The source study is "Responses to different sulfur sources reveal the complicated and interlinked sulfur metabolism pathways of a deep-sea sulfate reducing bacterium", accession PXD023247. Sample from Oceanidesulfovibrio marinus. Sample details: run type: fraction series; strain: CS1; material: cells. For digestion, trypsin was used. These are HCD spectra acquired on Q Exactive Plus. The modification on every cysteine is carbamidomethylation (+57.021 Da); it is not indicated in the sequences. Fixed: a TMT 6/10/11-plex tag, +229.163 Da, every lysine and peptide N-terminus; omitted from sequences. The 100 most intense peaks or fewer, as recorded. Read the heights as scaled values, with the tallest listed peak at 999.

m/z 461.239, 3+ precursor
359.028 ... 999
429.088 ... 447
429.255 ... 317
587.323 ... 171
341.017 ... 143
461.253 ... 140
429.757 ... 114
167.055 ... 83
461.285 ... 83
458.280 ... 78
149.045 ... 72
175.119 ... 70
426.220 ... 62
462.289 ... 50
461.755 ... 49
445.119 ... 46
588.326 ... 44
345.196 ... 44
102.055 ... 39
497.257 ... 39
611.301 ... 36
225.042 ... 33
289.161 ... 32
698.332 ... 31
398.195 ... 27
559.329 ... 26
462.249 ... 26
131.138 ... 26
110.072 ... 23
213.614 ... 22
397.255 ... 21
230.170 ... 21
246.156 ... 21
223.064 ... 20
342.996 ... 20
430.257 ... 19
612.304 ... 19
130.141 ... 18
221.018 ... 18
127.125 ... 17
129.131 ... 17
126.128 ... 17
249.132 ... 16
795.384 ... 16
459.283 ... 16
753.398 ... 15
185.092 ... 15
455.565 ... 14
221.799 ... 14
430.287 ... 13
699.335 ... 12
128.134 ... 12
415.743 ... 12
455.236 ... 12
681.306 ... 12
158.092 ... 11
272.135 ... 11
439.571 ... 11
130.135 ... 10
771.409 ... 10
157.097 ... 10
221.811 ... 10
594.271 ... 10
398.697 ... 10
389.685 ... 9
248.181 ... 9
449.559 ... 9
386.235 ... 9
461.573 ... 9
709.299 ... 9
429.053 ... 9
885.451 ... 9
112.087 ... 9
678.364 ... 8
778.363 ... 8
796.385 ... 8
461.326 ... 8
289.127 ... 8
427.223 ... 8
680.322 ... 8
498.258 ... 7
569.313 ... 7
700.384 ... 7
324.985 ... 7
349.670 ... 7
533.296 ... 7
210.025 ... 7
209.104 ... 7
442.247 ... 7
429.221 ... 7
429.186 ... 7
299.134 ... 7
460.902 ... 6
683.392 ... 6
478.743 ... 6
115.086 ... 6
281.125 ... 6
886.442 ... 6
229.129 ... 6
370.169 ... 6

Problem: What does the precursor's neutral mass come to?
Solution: With 1.00728 as the proton mass, (m/z − 1.00728) × 3 = 1380.695 Da.

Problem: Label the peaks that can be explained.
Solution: b3 = 587.323, b2 = 458.280, y1 = 175.119, y3 = 426.220, b3 13C = 588.326, b1 = 345.196, imm E = 102.055, y4 = 497.257, y5 = 611.301, y2 = 289.161, y6 = 698.332, y7 2+ = 398.195, a3 = 559.329, tag reporter = 131.138, imm H = 110.072, y3 2+ = 213.614, whole tag = 230.170, y5 13C = 612.304, tag reporter = 130.141, tag reporter = 127.125, tag reporter = 129.131, tag reporter = 126.128, y4 2+ = 249.132, y7 = 795.384, b2 13C = 459.283, b5-H2O = 753.398, precursor-NH3 3+ = 455.565, a2 = 430.287, y6 13C = 699.335, tag reporter = 128.134, precursor-H2O 3+ = 455.236, y6-NH3 = 681.306, y1-NH3 = 158.092, y2-NH3 = 272.135, tag reporter = 130.135, b5 = 771.409, y5-NH3 = 594.271, y7 2+ 13C = 398.697, y7-NH3 2+ = 389.685, b6 = 885.451, imm R-NH3 = 112.087, y7-NH3 = 778.363, y7 13C = 796.385, y3 13C = 427.223, y6-H2O = 680.322, y4 13C = 498.258, b3-H2O = 569.313, y6 2+ = 349.670, internal-PSN = 299.134, internal-PSN-H2O = 281.125, internal-PSNA = 370.169

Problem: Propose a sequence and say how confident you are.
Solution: DLEPSNAHNR
Chance of being right: 99%
Alternative assignments: none found

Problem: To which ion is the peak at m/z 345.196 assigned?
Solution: The ion at m/z 345.196 is b1, corresponding to the first residue (D), charge 1+.

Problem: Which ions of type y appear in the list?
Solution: y1, y2, y3, y4, y5, y6 and y7.